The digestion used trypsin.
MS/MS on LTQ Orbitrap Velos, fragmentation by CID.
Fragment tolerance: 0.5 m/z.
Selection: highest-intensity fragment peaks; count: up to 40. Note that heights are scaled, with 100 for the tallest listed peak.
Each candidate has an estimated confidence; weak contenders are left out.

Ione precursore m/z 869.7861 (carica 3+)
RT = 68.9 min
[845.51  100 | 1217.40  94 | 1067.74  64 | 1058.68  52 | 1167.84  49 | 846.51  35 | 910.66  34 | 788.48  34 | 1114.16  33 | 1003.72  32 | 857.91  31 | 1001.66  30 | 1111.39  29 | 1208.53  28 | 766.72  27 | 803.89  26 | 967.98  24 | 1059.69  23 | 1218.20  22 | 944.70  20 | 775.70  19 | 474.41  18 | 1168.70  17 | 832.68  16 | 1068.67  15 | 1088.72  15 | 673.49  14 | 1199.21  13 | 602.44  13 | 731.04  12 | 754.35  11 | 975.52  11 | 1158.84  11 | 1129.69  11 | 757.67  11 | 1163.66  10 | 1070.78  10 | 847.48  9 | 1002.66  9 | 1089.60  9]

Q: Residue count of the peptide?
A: Number of residues: 25.

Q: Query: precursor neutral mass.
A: With 1.00728 as the proton mass, (m/z − 1.00728) × 3 = 2606.336 Da.

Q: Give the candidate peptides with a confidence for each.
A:
- KIYQIDDLVGMTTAGGVGDAQSLVR, 99%

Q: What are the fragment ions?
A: 474.41: y4, 602.44: y5, 673.49: y6, 731.04: b13-H2O²⁺, 766.72: b14-H2O²⁺, 775.70: b14²⁺, 788.48: y7, 803.89: b15²⁺, 832.68: b16²⁺, 845.51: y8, 846.51: y8+i, 910.66: b18²⁺, 944.70: y9, 967.98: b19²⁺, 1001.66: y10, 1002.66: y10+i, 1003.72: b20²⁺, 1058.68: y11, 1059.69: y11+i, 1067.74: b21²⁺, 1070.78: b9-H2O, 1088.72: b9, 1089.60: b9+i, 1111.39: b22²⁺, 1129.69: y12, 1158.84: b23-H2O²⁺, 1167.84: b23²⁺, 1217.40: b24²⁺